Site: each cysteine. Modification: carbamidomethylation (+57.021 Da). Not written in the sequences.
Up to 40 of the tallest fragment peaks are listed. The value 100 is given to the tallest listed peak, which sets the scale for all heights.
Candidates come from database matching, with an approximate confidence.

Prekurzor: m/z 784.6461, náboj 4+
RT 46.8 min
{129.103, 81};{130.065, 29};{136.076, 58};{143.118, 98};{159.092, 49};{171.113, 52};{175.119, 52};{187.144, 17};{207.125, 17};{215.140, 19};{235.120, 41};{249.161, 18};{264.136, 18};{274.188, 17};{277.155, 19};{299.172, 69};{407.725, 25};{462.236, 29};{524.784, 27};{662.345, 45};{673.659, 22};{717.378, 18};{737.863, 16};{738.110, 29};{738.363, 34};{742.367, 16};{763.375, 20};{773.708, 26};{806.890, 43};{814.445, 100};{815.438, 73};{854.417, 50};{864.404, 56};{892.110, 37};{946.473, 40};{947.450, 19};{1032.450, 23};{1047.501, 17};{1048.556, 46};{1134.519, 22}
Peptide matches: {"GLQYLLEKGDYKDSSDFGAPHPQVQ[+0.9840]SVR": "50%", "GLQYLLEKGDYKDSSDFGAPHPQ[+0.9840]VQSVR": "45%"}
The doubt is over which residue is modified.
Peak labels, taking the likeliest candidate: imm(Y) (136.076); a2 (143.118); b2 (171.113); y1 (175.119); PH-CO internal (207.125); PH internal (235.120); YL-CO internal (249.161); y2 (274.188); YL internal (277.155); b3 (299.172); y7^2+ (407.725); b4 (462.236); y9^2+ (524.784); y12^2+ (662.345); y18^3+ (673.659); y14^2+ (763.375); y21^3+ (773.708); y15^2+ (806.890); y7 (814.445); y23^3+ (854.417); y16^2+ (864.404); y24^3+ (892.110); y25^3+ (946.473); y9 (1048.556)

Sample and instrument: Derived from Homo sapiens. Recorded for this sample: material: lens fiber cells; extract: urea-insoluble fraction; lens region: outer nucleus. Proteins were digested with trypsin. Instrument used: Q Exactive. Fragmentation used: HCD.